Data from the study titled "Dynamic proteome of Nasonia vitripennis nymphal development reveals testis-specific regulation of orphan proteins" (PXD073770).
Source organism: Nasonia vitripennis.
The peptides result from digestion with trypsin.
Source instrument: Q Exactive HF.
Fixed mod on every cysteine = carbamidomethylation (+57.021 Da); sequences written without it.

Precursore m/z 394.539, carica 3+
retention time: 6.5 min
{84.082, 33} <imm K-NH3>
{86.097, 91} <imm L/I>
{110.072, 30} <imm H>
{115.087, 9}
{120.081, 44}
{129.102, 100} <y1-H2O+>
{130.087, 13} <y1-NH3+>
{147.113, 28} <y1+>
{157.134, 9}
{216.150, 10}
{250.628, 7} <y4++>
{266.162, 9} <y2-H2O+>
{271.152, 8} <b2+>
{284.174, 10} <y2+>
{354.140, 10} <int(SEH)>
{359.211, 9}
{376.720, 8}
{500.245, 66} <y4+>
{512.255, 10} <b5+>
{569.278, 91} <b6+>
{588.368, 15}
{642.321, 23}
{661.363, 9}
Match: NRPSGGISEHK - almost certain, 99%
Modified residues: none; Chemical formula: C48H80N18O17; Observed mass: 1180.595 Da; Residues whose order the peaks leave open: N1-R2, P3-G5, S8-E9